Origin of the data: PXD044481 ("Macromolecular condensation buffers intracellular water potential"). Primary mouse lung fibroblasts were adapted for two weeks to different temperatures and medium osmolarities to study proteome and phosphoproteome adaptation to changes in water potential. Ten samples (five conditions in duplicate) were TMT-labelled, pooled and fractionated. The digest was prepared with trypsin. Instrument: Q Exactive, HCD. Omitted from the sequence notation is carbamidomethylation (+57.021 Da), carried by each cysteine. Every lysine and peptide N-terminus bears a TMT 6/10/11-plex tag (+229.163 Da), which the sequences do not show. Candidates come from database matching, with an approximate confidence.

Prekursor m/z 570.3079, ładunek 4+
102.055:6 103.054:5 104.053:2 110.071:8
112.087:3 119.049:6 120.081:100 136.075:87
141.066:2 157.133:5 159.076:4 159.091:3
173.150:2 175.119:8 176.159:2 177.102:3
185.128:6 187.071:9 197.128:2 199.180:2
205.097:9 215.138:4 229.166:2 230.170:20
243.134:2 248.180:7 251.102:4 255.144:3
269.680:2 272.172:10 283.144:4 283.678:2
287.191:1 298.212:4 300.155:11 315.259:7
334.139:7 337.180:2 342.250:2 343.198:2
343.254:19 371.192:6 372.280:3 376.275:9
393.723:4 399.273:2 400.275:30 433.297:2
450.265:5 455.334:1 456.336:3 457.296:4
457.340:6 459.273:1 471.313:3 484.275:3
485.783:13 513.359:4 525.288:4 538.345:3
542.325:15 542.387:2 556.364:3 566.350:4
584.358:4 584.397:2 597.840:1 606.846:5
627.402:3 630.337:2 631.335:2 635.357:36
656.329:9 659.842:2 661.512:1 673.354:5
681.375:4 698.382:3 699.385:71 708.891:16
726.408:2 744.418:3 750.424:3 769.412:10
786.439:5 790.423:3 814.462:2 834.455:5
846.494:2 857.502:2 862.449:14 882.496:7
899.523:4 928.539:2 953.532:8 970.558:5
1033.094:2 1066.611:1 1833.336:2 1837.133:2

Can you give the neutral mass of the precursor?
It comes to 2277.202 Da, via (m/z − 1.00728) × 4.

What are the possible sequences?
LGPSDYFGEIALLMNRPR
Conf.: high, 99%
Other possibilities: none found

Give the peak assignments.
immonium E 102.055, immonium M 104.053, immonium R-NH3 112.087, immonium F 120.081, immonium Y 136.075, internal IA-CO 157.133, internal GE-CO 159.076, y1 175.119, internal FG-CO 177.102, internal IA 185.128, internal GE 187.071, internal FG 205.097, internal EI-CO 215.138, intact tag 230.170, internal EI 243.134, y2-NH3 255.144, y2 272.172, internal IAL 298.212, internal GEI 300.155, a1 315.259, internal FGE 334.139, y5++ 337.180, b1 343.254, internal GEIA 371.192, a2 372.280, y6++ 393.723, b2 400.275, y7++ 450.265, y8++ 485.783, y4-NH3 525.288, a4 556.364, b4-H2O 566.350, b4 584.358, y10-H2O++ 597.840, y10++ 606.846, y11++ 635.357, y5-NH3 656.329, y5 673.354, b5-H2O 681.375, b5 699.385, y12++ 708.891, y6-NH3 769.412, y6 786.439, y13++ 790.423, a6 834.455, b6 862.449, y7-NH3 882.496, y7 899.523, y8-NH3 953.532, y8 970.558, y9-NH3 1066.611

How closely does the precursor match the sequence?
The m/z should be 570.3108 in theory, so the error is -5.2 ppm.

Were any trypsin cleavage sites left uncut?
None present.

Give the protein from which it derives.
cAMP-dependent protein kinase type I-alpha regulatory subunit (Prkar1a, Q9DBC7), residues 318 to 335.